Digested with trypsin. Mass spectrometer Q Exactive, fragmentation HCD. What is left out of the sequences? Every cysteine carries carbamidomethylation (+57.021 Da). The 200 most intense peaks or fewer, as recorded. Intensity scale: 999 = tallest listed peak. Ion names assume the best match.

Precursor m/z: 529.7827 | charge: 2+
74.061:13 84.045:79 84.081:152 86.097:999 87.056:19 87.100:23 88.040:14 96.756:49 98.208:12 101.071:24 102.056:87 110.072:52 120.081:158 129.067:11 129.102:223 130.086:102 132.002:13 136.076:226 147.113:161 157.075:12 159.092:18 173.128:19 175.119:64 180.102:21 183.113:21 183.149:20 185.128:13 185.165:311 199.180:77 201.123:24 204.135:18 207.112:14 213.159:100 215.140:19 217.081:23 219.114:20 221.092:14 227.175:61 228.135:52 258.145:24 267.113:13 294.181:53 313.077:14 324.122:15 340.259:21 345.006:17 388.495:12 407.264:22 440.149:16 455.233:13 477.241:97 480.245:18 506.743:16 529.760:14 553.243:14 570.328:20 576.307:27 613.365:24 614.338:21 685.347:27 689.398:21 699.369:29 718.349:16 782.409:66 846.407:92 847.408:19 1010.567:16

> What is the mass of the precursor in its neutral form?
It comes to 1057.551 Da, via (m/z − 1.00728) × 2.

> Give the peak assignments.
86.10 Imm-L/I; 185.17 a2; 136.08 Imm-Y; 129.10 y1-H2O; 147.11 y1; 120.08 Imm-F; 84.08 Imm-K-NH3; 130.09 y1-NH3; 213.16 b2; 846.41 y6; 102.06 Imm-E; 84.05 Imm-E-H2O; 782.41 y6-CH4SO; 294.18 y2; 699.37 y5; 87.10 Imm-L/I 13C; 407.26 y3; 570.33 y4; 847.41 y6 13C; 480.25 y7^2; 440.15 internal M[+15.9949]EY

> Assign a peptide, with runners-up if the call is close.
VLM[+15.9949]EYIFK
Confidence in the match: almost certain
Other possibilities: none found